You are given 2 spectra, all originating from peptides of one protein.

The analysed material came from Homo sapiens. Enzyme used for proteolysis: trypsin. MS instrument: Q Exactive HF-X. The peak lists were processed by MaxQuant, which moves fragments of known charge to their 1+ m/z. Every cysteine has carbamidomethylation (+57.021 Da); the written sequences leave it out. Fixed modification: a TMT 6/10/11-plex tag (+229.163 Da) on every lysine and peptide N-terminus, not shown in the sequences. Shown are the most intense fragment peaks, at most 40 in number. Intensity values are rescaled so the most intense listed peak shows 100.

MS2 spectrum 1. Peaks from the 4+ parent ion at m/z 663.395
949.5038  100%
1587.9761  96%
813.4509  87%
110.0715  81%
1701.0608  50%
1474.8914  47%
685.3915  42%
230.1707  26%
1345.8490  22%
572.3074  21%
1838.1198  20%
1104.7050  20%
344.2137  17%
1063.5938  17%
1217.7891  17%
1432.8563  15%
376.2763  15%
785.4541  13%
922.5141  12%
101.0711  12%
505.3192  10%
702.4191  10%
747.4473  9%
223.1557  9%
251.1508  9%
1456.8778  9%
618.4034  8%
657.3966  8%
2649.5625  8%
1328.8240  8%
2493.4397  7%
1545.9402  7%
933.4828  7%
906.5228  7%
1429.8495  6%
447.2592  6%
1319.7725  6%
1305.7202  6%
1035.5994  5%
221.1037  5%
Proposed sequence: NMPLQHLLEQIKELEK (confidence 99%)
Peak labels:
101.0711: Q immonium
110.0715: H immonium
223.1557: int. HL-CO
230.1707: cleaved tag
251.1508: int. HL
344.2137: b1
376.2763: y1
447.2592: a2
505.3192: y2
572.3074: b3
618.4034: y3
657.3966: a4
685.3915: b4
747.4473: y4
785.4541: a5
813.4509: b5
933.4828: b6-NH3
1035.5994: a7
1063.5938: b7
1104.7050: y5
1217.7891: y6
1305.7202: b9
1328.8240: y7-NH3
1345.8490: y7
1456.8778: y8-H2O
1474.8914: y8
1587.9761: y9
1701.0608: y10
1838.1198: y11

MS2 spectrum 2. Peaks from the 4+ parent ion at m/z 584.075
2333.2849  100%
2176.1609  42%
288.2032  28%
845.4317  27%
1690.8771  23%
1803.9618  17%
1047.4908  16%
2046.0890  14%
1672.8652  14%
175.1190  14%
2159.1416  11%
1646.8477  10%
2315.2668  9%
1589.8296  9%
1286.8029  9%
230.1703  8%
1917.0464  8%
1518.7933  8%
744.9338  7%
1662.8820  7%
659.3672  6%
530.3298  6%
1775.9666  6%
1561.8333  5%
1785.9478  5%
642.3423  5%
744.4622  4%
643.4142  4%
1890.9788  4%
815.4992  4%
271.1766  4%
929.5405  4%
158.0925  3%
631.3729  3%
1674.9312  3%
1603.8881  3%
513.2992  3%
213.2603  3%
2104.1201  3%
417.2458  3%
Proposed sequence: GRSEADSDKNATILELR (confidence 99%)
Peak labels:
158.0925: y1-NH3
175.1190: y1
230.1703: cleaved tag
271.1766: y2-NH3
288.2032: y2
417.2458: y3
513.2992: b3-NH3
530.3298: b3
631.3729: a4
642.3423: b4-NH3
643.4142: y5
659.3672: b4
744.4622: y6
744.9338: y11++
815.4992: y7
845.4317: b6
929.5405: y8
1047.4908: b8
1286.8029: y9
1518.7933: b10
1561.8333: a11
1589.8296: b11
1603.8881: y12
1662.8820: a12
1672.8652: b12-H2O
1674.9312: y13
1690.8771: b12
1775.9666: a13
1785.9478: b13-H2O
1803.9618: b13
1917.0464: b14
2046.0890: b15
2333.2849: p

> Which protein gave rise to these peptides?
Desmoplakin (DSP, P15924).